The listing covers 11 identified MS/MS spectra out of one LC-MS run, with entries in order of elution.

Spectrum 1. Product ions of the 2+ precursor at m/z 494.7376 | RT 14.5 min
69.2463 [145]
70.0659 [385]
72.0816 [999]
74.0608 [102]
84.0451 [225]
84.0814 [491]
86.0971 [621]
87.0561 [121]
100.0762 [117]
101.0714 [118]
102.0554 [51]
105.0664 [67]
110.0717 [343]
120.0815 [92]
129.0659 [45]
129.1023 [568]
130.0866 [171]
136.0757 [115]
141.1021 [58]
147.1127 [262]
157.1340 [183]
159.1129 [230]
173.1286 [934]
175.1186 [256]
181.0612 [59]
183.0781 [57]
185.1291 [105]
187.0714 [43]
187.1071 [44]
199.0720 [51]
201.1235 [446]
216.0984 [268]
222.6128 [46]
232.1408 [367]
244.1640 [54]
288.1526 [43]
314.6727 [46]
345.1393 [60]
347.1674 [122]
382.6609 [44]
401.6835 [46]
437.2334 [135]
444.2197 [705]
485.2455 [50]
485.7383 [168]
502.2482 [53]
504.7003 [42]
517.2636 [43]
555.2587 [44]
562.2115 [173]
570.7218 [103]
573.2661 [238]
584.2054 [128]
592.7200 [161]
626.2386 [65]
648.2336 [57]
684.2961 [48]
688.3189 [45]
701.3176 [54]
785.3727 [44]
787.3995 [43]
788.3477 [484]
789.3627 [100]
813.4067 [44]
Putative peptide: SLSQEPDGR (99%)
Molecular formula: C39H65N13O17
Monoisotopic mass: 987.4621 Da
Neutral mass: 987.461 Da
Fragment assignments: 70.0659: immonium P | 84.0451: immonium E-H2O | 86.0971: immonium L/I | 101.0714: immonium Q | 102.0554: immonium E | 173.1286: a2 | 175.1186: y1 | 201.1235: b2 | 216.0984: internal-SQ | 222.6128: y4++ | 232.1408: y2 | 288.1526: b3 | 345.1393: internal-SQE | 347.1674: y3 | 444.2197: y4 | 485.7383: precursor-H2O++ | 555.2587: y5-H2O | 573.2661: y5 | 684.2961: y6-NH3 | 701.3176: y6 | 788.3477: y7

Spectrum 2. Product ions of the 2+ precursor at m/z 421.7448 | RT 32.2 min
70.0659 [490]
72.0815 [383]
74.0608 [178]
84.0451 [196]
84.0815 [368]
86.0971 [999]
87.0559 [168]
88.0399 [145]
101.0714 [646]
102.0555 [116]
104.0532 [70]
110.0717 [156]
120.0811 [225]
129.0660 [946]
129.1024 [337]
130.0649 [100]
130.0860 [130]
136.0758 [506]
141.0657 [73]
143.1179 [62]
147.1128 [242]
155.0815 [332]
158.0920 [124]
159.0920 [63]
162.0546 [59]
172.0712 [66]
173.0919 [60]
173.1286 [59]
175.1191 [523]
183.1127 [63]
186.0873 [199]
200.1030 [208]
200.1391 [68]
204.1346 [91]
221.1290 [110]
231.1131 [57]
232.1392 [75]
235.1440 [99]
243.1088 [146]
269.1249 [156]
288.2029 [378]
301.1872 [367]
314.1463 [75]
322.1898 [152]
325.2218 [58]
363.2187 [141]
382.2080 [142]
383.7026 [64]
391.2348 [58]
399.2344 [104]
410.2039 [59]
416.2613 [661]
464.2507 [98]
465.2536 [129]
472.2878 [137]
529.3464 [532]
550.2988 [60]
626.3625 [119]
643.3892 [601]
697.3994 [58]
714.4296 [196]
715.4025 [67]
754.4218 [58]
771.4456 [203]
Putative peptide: AGANLQLR (99%)
Molecular formula: C35H63N13O11
Monoisotopic mass: 841.4770 Da
Neutral mass: 841.475 Da
Fragment assignments: 84.0451: immonium Q-NH3 | 86.0971: immonium L/I | 87.0559: immonium N | 101.0714: a2 | 129.0660: b2 | 158.0920: y1-NH3 | 175.1191: y1 | 186.0873: internal-AN | 200.1030: b3 | 243.1088: internal-GAN | 288.2029: y2 | 314.1463: b4 | 399.2344: y3-NH3 | 410.2039: b5-NH3 | 416.2613: y3 | 529.3464: y4 | 626.3625: y5-NH3 | 643.3892: y5 | 697.3994: y6-NH3 | 714.4296: y6 | 754.4218: y7-NH3 | 771.4456: y7

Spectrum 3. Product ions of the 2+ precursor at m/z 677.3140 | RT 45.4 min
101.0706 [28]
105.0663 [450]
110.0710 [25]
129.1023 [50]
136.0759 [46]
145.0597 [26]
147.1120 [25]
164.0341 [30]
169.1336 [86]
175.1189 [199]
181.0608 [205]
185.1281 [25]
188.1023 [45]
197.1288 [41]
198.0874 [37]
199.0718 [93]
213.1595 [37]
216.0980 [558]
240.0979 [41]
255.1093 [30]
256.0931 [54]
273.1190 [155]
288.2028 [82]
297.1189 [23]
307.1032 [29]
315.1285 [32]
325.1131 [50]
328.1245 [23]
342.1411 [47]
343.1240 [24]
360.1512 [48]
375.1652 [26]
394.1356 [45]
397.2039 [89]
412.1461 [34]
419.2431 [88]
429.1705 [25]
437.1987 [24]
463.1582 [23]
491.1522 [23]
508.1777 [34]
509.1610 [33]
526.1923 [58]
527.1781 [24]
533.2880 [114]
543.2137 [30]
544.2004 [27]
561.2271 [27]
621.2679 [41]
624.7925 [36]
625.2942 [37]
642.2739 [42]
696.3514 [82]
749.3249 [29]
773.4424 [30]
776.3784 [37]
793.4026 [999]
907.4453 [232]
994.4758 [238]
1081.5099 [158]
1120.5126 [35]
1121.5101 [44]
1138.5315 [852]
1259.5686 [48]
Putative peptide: SQGSSNPYNMIR (99%)
Molecular formula: C55H88N18O20S
Monoisotopic mass: 1352.6143 Da
Neutral mass: 1352.613 Da
Fragment assignments: 101.0706: immonium Q | 136.0759: immonium Y | 145.0597: internal-GS | 175.1189: y1 | 188.1023: a2 | 198.0874: b2-H2O | 199.0718: b2-NH3 | 216.0980: b2 | 255.1093: b3-H2O | 256.0931: b3-NH3 | 273.1190: b3 | 288.2028: y2 | 342.1411: b4-H2O | 343.1240: b4-NH3 | 360.1512: b4 | 375.1652: internal-NPY | 397.2039: y6++ | 419.2431: y3 | 429.1705: b5-H2O | 533.2880: y4 | 543.2137: b6-H2O | 544.2004: b6-NH3 | 561.2271: b6 | 624.7925: y11-H2O++ | 625.2942: y11-H2O++ iso1 | 696.3514: y5 | 776.3784: y6-NH3 | 793.4026: y6 | 907.4453: y7 | 994.4758: y8 | 1081.5099: y9 | 1120.5126: y10-H2O | 1121.5101: y10-NH3 | 1138.5315: y10

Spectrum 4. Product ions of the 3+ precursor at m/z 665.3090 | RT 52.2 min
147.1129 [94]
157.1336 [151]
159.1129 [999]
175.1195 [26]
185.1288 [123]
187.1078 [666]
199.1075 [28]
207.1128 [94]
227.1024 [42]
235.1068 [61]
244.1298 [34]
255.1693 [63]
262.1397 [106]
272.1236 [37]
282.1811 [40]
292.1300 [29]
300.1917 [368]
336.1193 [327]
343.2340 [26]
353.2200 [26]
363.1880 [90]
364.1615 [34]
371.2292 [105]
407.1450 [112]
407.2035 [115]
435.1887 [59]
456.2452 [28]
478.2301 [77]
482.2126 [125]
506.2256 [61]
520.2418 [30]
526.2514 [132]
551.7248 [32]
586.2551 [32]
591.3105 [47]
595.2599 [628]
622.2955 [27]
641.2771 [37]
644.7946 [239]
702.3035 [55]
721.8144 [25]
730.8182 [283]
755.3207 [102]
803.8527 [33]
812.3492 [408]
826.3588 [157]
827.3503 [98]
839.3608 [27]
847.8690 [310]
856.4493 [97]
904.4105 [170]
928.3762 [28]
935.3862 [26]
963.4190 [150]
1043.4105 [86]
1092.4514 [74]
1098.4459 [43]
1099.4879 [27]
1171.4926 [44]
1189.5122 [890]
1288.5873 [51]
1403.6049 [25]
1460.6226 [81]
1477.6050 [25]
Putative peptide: SVLAYGDVPEHANDYTDK (99%)
Molecular formula: C87H128N22O32
Monoisotopic mass: 1992.9065 Da
Neutral mass: 1992.905 Da
Fragment assignments: 147.1129: y1 | 157.1336: internal-LA-CO | 159.1129: a2 | 185.1288: internal-LA | 187.1078: b2 | 199.1075: internal-PE-CO | 207.1128: internal-AY-CO | 227.1024: internal-PE | 235.1068: internal-AY | 244.1298: y2-H2O | 262.1397: y2 | 272.1236: internal-GDV | 282.1811: b3-H2O | 292.1300: internal-AYG | 300.1917: b3 | 336.1193: internal-YGD | 343.2340: a4 | 353.2200: b4-H2O | 363.1880: y3 | 364.1615: internal-PEH | 371.2292: b4 | 435.1887: internal-YGDV | 482.2126: y8++ | 526.2514: y4 | 586.2551: y10-H2O++ | 591.3105: b6 | 595.2599: y10++ | 641.2771: y5 | 644.7946: y11++ | 702.3035: y12++ | 721.8144: y13-H2O++ | 730.8182: y13++ | 755.3207: y6 | 812.3492: y14++ | 826.3588: y7 | 839.3608: y15-NH3++ | 847.8690: y15++ | 904.4105: y16++ | 963.4190: y8 | 1092.4514: y9 | 1171.4926: y10-H2O | 1189.5122: y10 | 1288.5873: y11 | 1403.6049: y12 | 1460.6226: y13

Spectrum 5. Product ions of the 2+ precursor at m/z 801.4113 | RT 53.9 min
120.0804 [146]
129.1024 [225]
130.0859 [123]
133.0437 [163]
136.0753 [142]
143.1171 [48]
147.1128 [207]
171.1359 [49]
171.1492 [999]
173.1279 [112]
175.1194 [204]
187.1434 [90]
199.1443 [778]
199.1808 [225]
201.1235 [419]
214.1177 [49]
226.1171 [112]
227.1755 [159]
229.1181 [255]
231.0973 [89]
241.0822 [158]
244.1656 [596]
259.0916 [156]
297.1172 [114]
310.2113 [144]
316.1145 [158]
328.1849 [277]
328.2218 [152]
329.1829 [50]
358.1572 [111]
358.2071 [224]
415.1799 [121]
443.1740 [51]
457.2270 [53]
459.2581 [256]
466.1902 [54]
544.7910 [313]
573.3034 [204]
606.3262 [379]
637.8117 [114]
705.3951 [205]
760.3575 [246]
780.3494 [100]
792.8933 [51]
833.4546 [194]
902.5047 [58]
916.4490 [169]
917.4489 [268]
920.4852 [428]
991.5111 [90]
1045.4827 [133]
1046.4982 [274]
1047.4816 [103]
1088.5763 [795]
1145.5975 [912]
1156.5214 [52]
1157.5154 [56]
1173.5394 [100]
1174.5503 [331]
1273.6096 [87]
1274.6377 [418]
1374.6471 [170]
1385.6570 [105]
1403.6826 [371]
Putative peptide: VVEEGPASQVFSQPK (99%)
Molecular formula: C71H112N18O24
Monoisotopic mass: 1600.8097 Da
Neutral mass: 1600.808 Da
Fragment assignments: 120.0804: immonium F | 129.1024: y1-H2O | 130.0859: y1-NH3 | 147.1128: y1 | 171.1492: a2 | 199.1443: b2 | 201.1235: internal-VE-CO | 226.1171: internal-QP | 229.1181: internal-VE | 231.0973: internal-EE-CO | 241.0822: internal-EE-H2O | 244.1656: y2 | 259.0916: internal-EE | 316.1145: internal-EEG | 328.1849: b3 | 415.1799: internal-VEEG | 457.2270: b4 | 459.2581: y4 | 544.7910: y10++ | 573.3034: y11++ | 606.3262: y5 | 705.3951: y6 | 792.8933: precursor-NH3++ | 833.4546: y7 | 920.4852: y8 | 1088.5763: y10 | 1145.5975: y11 | 1274.6377: y12 | 1403.6826: y13

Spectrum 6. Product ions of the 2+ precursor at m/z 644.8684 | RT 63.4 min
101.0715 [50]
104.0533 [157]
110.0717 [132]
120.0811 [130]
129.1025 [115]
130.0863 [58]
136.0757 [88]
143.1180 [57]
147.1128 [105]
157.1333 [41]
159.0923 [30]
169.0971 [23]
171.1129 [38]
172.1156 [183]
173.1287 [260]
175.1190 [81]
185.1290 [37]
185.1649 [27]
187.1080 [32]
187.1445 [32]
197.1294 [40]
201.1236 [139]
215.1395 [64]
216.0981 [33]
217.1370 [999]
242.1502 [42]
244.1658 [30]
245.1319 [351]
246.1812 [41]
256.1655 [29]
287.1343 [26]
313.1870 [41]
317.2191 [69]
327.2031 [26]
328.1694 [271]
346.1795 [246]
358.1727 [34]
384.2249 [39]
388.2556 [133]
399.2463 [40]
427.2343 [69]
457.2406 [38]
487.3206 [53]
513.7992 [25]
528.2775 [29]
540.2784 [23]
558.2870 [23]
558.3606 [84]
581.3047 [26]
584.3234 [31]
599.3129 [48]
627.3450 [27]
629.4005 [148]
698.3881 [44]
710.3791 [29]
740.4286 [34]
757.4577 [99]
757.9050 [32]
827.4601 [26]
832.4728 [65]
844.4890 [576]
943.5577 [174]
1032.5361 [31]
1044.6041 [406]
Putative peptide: MITVSQAAVAAVK (99%)
Molecular formula: C56H101N15O17S
Monoisotopic mass: 1287.7221 Da
Neutral mass: 1287.722 Da
Fragment assignments: 101.0715: immonium Q | 104.0533: immonium M | 129.1025: y1-H2O | 130.0863: y1-NH3 | 143.1180: internal-AV-CO | 147.1128: y1 | 169.0971: internal-VS-H2O | 171.1129: internal-AV | 173.1287: internal-TV-CO | 187.1080: internal-VS | 187.1445: internal-IT-CO | 197.1294: internal-IT-H2O | 201.1236: internal-TV | 215.1395: internal-IT | 216.0981: internal-SQ | 217.1370: a2 | 242.1502: internal-AAV | 245.1319: b2 | 246.1812: y2 | 287.1343: internal-SQA | 313.1870: internal-AAVA | 317.2191: y3 | 328.1694: b3-H2O | 346.1795: b3 | 358.1727: internal-SQAA | 388.2556: y4 | 427.2343: b4-H2O | 487.3206: y5 | 513.7992: y11-H2O++ | 558.3606: y6 | 629.4005: y7 | 740.4286: y8-NH3 | 757.4577: y8 | 827.4601: y9-NH3 | 844.4890: y9 | 943.5577: y10 | 1044.6041: y11

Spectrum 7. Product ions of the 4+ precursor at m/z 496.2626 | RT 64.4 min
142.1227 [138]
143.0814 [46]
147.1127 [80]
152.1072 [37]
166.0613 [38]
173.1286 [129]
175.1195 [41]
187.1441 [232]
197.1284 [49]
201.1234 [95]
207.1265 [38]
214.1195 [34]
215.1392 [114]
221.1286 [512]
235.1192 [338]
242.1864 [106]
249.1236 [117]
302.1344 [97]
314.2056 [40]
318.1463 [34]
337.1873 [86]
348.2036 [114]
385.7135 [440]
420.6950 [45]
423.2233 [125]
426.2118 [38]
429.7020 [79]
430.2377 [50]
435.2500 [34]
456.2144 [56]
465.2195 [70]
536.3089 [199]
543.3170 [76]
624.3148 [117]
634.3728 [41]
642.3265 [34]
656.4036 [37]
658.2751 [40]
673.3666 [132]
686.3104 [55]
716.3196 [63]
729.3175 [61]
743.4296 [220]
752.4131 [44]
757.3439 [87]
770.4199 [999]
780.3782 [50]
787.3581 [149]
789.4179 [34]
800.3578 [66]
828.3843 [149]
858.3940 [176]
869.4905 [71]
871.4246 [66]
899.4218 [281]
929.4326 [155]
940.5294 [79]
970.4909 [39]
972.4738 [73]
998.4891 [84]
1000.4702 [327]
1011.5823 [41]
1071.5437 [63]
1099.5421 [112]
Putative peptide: ITVDRDEAAAAVPHIFEK (99%)
Molecular formula: C88H140N24O28
Monoisotopic mass: 1981.0269 Da
Neutral mass: 1981.021 Da
Fragment assignments: 147.1127: y1 | 187.1441: a2 | 197.1284: b2-H2O | 214.1195: internal-AAA | 215.1392: b2 | 314.2056: b3 | 337.1873: y5++ | 348.2036: internal-PHI | 385.7135: y6++ | 423.2233: y3 | 435.2500: y7++ | 536.3089: y4 | 624.3148: internal-PHIFE | 673.3666: y5 | 752.4131: y6-H2O | 770.4199: y6 | 869.4905: y7 | 940.5294: y8

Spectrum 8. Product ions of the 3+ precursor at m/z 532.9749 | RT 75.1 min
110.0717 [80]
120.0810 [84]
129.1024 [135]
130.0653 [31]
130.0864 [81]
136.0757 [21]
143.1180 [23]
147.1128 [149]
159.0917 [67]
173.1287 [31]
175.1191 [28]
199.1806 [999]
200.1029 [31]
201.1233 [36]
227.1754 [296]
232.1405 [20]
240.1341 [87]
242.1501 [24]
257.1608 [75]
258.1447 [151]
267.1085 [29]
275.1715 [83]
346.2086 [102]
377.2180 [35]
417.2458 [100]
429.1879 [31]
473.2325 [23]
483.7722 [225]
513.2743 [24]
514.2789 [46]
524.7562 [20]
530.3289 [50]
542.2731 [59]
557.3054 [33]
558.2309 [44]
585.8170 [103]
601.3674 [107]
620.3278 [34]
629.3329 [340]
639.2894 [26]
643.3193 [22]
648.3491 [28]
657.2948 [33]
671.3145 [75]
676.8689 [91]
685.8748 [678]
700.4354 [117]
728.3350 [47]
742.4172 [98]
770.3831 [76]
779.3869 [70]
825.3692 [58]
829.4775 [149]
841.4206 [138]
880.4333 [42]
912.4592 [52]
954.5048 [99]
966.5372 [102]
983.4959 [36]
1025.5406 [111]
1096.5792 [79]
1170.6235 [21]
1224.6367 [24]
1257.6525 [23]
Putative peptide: LILSGFHEVALAAQK (99%)
Molecular formula: C74H121N19O20
Monoisotopic mass: 1595.9035 Da
Neutral mass: 1595.903 Da
Fragment assignments: 110.0717: immonium H | 120.0810: immonium F | 129.1024: y1-H2O | 130.0864: y1-NH3 | 147.1128: y1 | 173.1287: internal-LS-CO | 199.1806: a2 | 200.1029: internal-AQ | 201.1233: internal-LS | 227.1754: b2 | 257.1608: y2-H2O | 258.1447: y2-NH3 | 267.1085: internal-HE | 275.1715: y2 | 346.2086: y3 | 417.2458: y4 | 429.1879: internal-SGFH | 483.7722: y9++ | 530.3289: y5 | 557.3054: y10++ | 585.8170: y11++ | 601.3674: y6 | 620.3278: y12-H2O++ | 629.3329: y12++ | 676.8689: y13-H2O++ | 685.8748: y13++ | 700.4354: y7 | 742.4172: y14++ | 829.4775: y8 | 966.5372: y9 | 1096.5792: y10-NH3 | 1170.6235: y11 | 1257.6525: y12

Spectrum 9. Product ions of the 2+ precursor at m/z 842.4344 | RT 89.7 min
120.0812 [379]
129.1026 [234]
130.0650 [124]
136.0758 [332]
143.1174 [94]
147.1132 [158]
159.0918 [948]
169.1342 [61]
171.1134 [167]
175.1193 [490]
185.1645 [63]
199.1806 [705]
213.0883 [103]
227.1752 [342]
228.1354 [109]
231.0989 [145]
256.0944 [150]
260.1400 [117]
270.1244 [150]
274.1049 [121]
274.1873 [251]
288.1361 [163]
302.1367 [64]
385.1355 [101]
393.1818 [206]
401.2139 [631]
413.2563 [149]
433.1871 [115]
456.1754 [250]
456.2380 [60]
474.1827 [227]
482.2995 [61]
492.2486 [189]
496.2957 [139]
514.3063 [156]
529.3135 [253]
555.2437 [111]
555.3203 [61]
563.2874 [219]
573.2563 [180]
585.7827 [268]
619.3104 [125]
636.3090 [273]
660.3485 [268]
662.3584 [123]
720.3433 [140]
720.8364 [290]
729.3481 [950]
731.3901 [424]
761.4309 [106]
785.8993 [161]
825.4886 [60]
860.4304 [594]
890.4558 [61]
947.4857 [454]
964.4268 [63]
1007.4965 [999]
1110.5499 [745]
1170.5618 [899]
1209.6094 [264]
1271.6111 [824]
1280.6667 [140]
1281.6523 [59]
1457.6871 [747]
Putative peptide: LIWTYFEAMKPER (99%)
Molecular formula: C80H118N18O20S
Monoisotopic mass: 1682.8490 Da
Neutral mass: 1682.854 Da
Fragment assignments: 120.0812: immonium F | 136.0758: immonium Y | 159.0918: immonium W | 175.1193: y1 | 199.1806: a2 | 227.1752: b2 | 260.1400: internal-WT-CO | 270.1244: internal-WT-H2O | 288.1361: internal-WT | 401.2139: y3 | 413.2563: b3 | 496.2957: b4-H2O | 514.3063: b4 | 529.3135: y4 | 585.7827: y9++ | 636.3090: y10++ | 660.3485: y5 | 720.3433: y11-H2O++ | 720.8364: y11-NH3++ | 729.3481: y11++ | 731.3901: y6 | 785.8993: y12++ | 860.4304: y7 | 1007.4965: y8 | 1170.5618: y9 | 1271.6111: y10 | 1457.6871: y11

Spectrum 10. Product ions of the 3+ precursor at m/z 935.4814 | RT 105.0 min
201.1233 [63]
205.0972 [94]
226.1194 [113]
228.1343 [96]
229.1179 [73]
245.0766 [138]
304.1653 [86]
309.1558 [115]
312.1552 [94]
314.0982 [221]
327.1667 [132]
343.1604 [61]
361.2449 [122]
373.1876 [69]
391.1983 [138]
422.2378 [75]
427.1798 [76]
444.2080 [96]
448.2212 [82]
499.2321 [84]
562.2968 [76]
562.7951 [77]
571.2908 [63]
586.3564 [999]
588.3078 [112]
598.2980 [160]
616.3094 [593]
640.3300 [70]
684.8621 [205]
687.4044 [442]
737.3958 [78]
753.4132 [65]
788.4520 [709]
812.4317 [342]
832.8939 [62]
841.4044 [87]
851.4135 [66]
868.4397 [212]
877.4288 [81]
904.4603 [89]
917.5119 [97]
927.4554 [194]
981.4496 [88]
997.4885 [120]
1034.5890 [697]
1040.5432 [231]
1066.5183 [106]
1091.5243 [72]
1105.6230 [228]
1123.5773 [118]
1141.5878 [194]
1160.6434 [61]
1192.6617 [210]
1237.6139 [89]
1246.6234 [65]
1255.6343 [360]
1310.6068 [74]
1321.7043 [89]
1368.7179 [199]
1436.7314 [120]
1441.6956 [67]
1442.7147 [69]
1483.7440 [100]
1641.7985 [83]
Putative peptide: FGVSGPAPVDLTNLDESAVFTTPQTIK (99%)
Molecular formula: C126H198N30O42
Monoisotopic mass: 2803.4280 Da
Neutral mass: 2803.422 Da
Fragment assignments: 201.1233: internal-DL-CO | 205.0972: b2 | 226.1194: internal-PQ | 228.1343: internal-NL | 229.1179: internal-DL | 245.0766: internal-DE | 304.1653: b3 | 309.1558: internal-TPQ-H2O | 312.1552: internal-PVD | 327.1667: internal-TPQ | 343.1604: internal-NLD | 361.2449: y3 | 373.1876: b4-H2O | 391.1983: b4 | 444.2080: internal-DLTN | 448.2212: b5 | 586.3564: y5 | 598.2980: b7-H2O | 616.3094: b7 | 640.3300: internal-PVDLTN | 687.4044: y6 | 788.4520: y7 | 812.4317: b9 | 917.5119: y8-H2O | 927.4554: b10 | 1034.5890: y9 | 1040.5432: b11 | 1105.6230: y10 | 1123.5773: b12-H2O | 1141.5878: b12 | 1192.6617: y11 | 1237.6139: b13-H2O | 1255.6343: b13 | 1321.7043: y12 | 1368.7179: b14 | 1436.7314: y13 | 1483.7440: b15

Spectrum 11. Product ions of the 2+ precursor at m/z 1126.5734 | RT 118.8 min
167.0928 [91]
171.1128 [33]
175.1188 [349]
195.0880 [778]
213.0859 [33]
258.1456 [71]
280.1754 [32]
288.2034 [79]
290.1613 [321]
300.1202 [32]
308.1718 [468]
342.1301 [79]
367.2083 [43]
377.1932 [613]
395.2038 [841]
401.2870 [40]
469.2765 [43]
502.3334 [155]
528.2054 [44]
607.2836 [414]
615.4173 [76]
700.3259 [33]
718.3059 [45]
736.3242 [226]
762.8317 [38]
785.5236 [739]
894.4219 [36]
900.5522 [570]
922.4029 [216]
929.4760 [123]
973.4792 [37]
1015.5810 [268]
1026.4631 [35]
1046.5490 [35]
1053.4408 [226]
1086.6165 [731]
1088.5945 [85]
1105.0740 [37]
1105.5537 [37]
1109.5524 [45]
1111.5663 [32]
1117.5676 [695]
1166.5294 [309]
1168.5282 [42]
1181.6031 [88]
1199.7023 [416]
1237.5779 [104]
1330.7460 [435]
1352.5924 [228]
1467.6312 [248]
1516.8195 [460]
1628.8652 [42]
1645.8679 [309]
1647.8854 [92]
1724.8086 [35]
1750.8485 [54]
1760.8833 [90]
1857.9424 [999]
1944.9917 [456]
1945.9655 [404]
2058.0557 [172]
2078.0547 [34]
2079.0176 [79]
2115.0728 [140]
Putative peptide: HGLSPDEWMIADDGLLTLIR (99%)
Molecular formula: C100H158N26O31S
Monoisotopic mass: 2251.1307 Da
Neutral mass: 2251.132 Da
Fragment assignments: 167.0928: a2 | 171.1128: internal-GL | 175.1188: y1 | 195.0880: b2 | 213.0859: internal-PD | 258.1456: internal-GLS | 280.1754: a3 | 288.2034: y2 | 290.1613: b3-H2O | 300.1202: internal-SPD | 308.1718: b3 | 342.1301: internal-PDE | 367.2083: a4 | 377.1932: b4-H2O | 395.2038: b4 | 401.2870: y3 | 502.3334: y4 | 528.2054: internal-PDEW | 607.2836: b6 | 615.4173: y5 | 736.3242: b7 | 762.8317: b14++ | 785.5236: y7 | 900.5522: y8 | 922.4029: b8 | 929.4760: y16++ | 1015.5810: y9 | 1053.4408: b9 | 1086.6165: y10 | 1117.5676: precursor-H2O++ | 1166.5294: b10 | 1199.7023: y11 | 1237.5779: b11 | 1330.7460: y12 | 1352.5924: b12 | 1467.6312: b13 | 1516.8195: y13 | 1645.8679: y14 | 1760.8833: y15 | 1857.9424: y16 | 1944.9917: y17 | 2058.0557: y18 | 2115.0728: y19

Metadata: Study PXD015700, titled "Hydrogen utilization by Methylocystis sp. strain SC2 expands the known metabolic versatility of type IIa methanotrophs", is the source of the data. Sample origin: Methylocystis hydrogenophila. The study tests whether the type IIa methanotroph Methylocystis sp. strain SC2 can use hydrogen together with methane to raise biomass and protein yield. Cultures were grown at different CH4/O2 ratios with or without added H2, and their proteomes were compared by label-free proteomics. Sample details: strain: SC2; material: cells. The protease used was trypsin. The data come from Q Exactive.